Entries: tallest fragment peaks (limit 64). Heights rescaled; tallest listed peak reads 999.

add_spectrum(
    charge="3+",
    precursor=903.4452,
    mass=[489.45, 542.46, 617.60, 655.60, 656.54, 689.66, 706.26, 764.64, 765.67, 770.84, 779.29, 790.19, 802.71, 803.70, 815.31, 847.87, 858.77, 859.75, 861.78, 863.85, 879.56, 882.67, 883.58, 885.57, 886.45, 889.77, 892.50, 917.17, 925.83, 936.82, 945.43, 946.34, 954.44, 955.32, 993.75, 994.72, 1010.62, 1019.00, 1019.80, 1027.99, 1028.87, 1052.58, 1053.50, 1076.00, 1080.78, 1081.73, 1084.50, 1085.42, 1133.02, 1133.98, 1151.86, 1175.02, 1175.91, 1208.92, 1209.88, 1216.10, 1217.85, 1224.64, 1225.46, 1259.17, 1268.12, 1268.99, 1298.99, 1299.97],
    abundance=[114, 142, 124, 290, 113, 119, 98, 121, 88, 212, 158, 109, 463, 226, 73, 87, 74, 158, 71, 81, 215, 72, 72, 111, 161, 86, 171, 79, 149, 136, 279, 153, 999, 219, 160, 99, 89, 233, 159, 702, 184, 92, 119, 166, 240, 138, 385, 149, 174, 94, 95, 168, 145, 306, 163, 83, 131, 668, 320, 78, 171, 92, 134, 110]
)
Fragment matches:
mz,ion
489.45,y4
617.60,y5 +Q
764.64,y6 +F
879.56,y7 +D
993.75,y8 +N
1080.78,y9 +S
1151.86,y10 +A
1208.92,y11 +G
706.26,y13++ +TT
925.83,y17++
954.44,y18++ +G
1084.50,y20++ +IF
542.46,b5
802.71,b7 +IF
859.75,b8 +G
1298.99,b12
815.31,b16++
858.77,b17++ +S
1175.02,b22++
861.78,y7-H2O
655.60,b6 or y12++
803.70,b7 13C
994.72,y8 13C
1081.73,y9 13C
1209.88,y11 13C
1299.97,b12 13C
Candidates:
1. IAEEVIFGPENVTTGASNDFQQVSR: 0.99
Chemical formula: C117H182N32O42 | Mass error: +1.8 ppm | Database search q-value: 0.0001 | Protein: AAA+ ATPase domain-containing protein (SELMODRAFT_139726, D8QR57) | Position in protein: 499-523 | Protein's organism: Selaginella moellendorffii | Neutral mass: 2707.314 Da

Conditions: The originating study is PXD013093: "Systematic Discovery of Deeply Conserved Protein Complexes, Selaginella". The sample material stems from Selaginella moellendorffii. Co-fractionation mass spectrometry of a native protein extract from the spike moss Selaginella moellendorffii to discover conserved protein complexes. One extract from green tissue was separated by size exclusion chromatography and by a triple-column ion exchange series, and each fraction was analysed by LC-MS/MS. The sample: run type: fraction series; material: green tissue; extract: native protein extract, size exclusion chromatography; fraction: SEC fraction 20. Enzyme used for proteolysis: trypsin. Mass spectrometer used: Orbitrap Fusion Lumos. The fragment scans are low resolution (about ±0.5 m/z).